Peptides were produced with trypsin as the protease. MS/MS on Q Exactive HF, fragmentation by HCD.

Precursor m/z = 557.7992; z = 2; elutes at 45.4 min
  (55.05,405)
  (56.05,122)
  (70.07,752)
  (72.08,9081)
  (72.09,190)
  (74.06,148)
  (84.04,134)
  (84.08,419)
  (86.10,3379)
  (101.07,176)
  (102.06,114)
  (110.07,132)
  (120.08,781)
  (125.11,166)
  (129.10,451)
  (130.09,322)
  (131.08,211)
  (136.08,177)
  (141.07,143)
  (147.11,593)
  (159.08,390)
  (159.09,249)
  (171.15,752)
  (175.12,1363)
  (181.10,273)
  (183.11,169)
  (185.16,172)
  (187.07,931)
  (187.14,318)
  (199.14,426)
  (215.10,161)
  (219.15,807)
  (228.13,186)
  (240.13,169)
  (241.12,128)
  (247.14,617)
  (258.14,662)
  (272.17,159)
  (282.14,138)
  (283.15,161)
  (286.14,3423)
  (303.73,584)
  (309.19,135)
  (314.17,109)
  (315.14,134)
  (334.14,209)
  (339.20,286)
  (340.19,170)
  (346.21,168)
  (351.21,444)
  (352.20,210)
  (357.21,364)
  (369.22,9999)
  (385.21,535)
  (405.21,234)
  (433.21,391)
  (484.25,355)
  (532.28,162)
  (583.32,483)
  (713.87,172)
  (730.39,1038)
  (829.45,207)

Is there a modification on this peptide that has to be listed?
No, there is none to report.

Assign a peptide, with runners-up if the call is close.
{"ADVVFVDPPR": 0.99}

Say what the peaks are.
y1 175.12 | y2 272.17 | y3 369.22 | y4 484.25 | y5 583.32 | y6 730.39 | b2 187.07 | b3 286.14 | b4 385.21 | b5 532.28 | y3-H2O 351.21 | y3-NH3 352.20 | a2 159.08 | a3 258.14 | a4 357.21 | int. VV-CO 171.15 | int. VV 199.14 | int. DV 215.10 | int. VF-CO 219.15 | int. VF 247.14 | int. DVV 314.17 | int. VVF 346.21 | immonium P 70.07 | immonium V 72.08 | immonium F 120.08

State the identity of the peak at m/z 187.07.
The peak at m/z 187.07 belongs to b2, i.e. the first 2 residues (AD), charge 1+.